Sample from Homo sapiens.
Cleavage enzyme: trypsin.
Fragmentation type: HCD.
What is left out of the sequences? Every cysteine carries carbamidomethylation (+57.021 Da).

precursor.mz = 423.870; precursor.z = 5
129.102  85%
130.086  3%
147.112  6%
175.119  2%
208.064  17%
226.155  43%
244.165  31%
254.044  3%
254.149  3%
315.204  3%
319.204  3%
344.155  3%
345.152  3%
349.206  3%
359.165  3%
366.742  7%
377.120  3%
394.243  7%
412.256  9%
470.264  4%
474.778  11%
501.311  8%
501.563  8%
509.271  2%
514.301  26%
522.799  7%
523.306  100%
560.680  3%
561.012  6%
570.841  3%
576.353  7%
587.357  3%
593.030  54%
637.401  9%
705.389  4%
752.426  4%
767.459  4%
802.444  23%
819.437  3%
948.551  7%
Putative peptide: LPKPPAKLPKPPVGPKPEPK (confidence 90%)
Molecular formula: C102H171N25O23
Theoretical neutral mass: 2114.2980 Da
Cleavages seen: 10 of 19
Source protein: Signal-transducing adaptor protein 2 (STAP2, Q9UGK3)
Stretches of unproven order: L1-K3, P5-K7, L8-P9, P12-V13, G14-K16, P17-E18
Ions assigned: 147.11 -> y1, 244.17 -> y2, 470.26 -> y4, 752.43 -> y7, 948.55 -> y9, 474.78 -> y9 2+, 523.31 -> y10 2+, 349.21 -> y10 3+, 587.36 -> y11 2+, 560.68 -> y16 3+, 593.03 -> y17 3+, 366.74 -> b7 2+, 129.10 -> y1-H2O, 130.09 -> y1-NH3, 226.16 -> y2-H2O, 514.30 -> y10-H2O 2+, 254.15 -> PVG internal, 394.24 -> KPPA internal, 576.35 -> PKPPVG internal, 561.01 -> y16 3+ 13C